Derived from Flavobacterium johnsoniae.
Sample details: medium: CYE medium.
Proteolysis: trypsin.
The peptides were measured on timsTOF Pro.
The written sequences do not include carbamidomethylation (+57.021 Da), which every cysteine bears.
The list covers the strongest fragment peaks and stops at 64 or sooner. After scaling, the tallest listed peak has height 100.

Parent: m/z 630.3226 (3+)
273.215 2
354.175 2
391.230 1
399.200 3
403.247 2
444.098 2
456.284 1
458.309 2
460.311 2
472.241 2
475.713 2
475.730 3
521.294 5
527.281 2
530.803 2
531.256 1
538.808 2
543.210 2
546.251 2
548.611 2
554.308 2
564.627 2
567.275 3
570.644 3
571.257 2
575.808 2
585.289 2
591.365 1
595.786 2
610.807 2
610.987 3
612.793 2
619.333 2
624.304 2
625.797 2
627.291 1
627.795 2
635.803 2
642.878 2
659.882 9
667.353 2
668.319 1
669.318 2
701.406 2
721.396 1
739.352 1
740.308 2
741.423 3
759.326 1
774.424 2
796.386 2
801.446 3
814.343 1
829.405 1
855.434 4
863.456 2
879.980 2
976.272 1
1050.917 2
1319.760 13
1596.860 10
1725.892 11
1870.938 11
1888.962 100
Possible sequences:
#1 YEDYNKFKTNQVALR, probability 99%
Modified residues: none | Monoisotopic mass: 1887.9479 Da | Error: -1.0 ppm | Matched intensity: 52% | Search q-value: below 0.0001 | From protein: Outer membrane protein beta-barrel domain-containing protein (SAMN05444388_102608, A0A1M6WKS6) | Position in protein: 150-164 | Organism: Flavobacterium johnsoniae | Precursor neutral mass: 1887.946 Da
Fragment matches: {"y4": 458.309, "y7": 801.446, "y9^2+": 538.808, "y11^2+": 659.882, "y12^2+": 741.423, "y13": 1596.860, "y14": 1725.892, "y14^2+": 863.456, "precursor": 1888.962}